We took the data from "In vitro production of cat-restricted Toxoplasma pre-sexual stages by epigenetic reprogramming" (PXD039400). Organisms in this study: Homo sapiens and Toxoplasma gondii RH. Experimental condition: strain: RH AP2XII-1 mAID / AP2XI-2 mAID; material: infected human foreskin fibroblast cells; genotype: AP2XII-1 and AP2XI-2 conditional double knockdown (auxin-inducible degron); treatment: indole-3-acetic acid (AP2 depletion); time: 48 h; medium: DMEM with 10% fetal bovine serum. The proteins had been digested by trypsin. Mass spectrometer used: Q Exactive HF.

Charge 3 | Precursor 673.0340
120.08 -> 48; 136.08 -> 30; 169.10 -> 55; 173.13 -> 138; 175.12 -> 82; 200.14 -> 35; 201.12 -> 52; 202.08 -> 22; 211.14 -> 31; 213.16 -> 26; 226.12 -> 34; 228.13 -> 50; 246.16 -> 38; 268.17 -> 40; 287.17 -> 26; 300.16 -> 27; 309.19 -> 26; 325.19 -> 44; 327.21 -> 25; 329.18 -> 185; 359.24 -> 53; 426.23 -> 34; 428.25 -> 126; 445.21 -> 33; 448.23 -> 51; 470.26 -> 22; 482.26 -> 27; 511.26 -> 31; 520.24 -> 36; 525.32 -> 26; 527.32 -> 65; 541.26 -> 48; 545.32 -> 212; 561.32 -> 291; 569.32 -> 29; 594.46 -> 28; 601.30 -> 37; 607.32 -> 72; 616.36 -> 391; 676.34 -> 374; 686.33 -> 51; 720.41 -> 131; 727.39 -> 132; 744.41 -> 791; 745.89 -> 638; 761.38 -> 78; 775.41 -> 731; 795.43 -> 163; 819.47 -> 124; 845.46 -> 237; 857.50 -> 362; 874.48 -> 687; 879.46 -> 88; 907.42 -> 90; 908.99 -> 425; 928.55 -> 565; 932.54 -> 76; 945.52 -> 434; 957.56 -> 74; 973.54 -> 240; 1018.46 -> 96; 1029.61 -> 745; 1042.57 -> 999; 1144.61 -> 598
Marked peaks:
y1 +R 175.12
y2 +A 246.16
y3 +I 359.24
y4 +W 545.32
y5 +A 616.36
y6 +Q 744.41
y7 +I 857.50
y8 +A 928.55
y13++ 745.89
y14++ +V 795.43
y16++ +QV 908.99
b2 +TV 201.12
b3 +Q 329.18
b4 +V 428.25
b5 +V 527.32
y6-NH3 727.39
a2 173.13
int. VPQ 325.19
int. VQV 327.21
int. PQVT 426.23
Interpretation: TVQVVPQVTDAIQAWIAR with a sodium ion in place of a proton (+21.982 Da); the site is not settled
Match probability: 0.90
Measured neutral mass: 2016.080 Da